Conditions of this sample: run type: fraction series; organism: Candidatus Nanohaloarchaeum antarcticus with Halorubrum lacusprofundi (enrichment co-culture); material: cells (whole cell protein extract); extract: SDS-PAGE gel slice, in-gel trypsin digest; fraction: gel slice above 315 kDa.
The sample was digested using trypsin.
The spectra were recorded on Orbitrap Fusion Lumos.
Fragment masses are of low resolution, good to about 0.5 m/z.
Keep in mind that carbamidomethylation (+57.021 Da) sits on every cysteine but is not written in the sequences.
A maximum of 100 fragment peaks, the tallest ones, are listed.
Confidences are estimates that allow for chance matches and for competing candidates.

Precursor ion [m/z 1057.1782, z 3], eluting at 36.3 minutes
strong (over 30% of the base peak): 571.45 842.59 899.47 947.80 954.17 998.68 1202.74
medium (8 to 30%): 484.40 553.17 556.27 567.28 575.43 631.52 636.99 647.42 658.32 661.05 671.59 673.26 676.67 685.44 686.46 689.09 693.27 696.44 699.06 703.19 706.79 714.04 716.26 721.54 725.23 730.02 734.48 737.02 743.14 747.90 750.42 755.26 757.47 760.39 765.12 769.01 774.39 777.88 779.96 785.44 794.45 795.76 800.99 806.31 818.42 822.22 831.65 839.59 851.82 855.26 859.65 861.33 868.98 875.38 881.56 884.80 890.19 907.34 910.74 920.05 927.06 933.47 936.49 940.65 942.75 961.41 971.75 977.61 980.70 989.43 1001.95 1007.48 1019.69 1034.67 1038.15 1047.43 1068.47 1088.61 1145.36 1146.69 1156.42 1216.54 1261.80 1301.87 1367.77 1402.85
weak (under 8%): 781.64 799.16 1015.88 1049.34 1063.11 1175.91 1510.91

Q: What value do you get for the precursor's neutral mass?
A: Using (m/z − 1.00728) × 3, the mass is 3168.513 Da.

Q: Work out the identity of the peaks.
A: 484.40 -> y4, 571.45 -> y5 +S, 686.46 -> y6 +D, 785.44 -> y7 +V, 842.59 -> y8 +G, 899.47 -> y9 +G, 998.68 -> y10 +V, 1202.74 -> y12 +GF, 1301.87 -> y13 +V, 1402.85 -> y14 +T, 721.54 -> b6, 936.49 -> b9 +SAG, 1007.48 -> b10 +A, 1367.77 -> b14, 884.80 -> b18 2+, 781.64 -> b16-H2O 2+

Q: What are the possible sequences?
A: {"LTETEFSAGAGSTDPDSTTVGFVGGVDSPVIR": "very high"}